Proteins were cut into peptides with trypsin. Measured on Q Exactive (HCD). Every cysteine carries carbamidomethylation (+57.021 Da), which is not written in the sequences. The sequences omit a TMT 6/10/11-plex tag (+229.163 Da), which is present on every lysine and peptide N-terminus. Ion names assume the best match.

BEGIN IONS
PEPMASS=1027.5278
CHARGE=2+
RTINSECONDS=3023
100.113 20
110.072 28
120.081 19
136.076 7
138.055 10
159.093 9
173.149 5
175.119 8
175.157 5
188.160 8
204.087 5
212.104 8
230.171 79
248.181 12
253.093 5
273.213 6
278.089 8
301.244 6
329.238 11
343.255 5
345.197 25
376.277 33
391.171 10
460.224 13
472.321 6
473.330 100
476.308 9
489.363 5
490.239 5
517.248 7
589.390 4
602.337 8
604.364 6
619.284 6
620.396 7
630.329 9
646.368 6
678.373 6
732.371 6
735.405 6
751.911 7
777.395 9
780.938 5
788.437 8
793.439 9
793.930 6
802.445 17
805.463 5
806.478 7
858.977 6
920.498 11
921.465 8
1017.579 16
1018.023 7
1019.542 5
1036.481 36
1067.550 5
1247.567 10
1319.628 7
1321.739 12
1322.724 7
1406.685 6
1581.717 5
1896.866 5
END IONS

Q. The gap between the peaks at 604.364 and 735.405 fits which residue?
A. A gap of 131.041 fits methionine (M), residue mass 131.040.

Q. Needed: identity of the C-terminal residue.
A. Residue: lysine (K).

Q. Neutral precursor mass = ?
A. The m/z less the proton mass (1.00728), all multiplied by 2, is 2053.041 Da.

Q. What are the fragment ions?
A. 376.277: y1 +K | 473.330: y2 +P | 604.364: y3 +M | 735.405: y4 +M | 329.238: b1 +V | 476.308: b2 +F | 589.390: b3 +I | 805.463: b5 +TD | 920.498: b6 +D | 1067.550: b7 +F | 1319.628: b9 +HD | 1581.717: b11 +MM | 301.244: a1 | 110.072: Imm-H | 120.081: Imm-F | 230.171: cleaved tag

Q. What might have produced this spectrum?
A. VFITDDFHDMMPK
Confidence: 98%

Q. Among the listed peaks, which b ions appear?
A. b1, b2, b3, b5, b6, b7, b9 and b11.

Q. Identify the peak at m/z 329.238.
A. The signal at m/z 329.238 is annotated b1: the first residue (V), charge 1+.

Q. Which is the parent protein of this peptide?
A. Endoplasmin (HSP90B1, P14625), residues 416 to 428.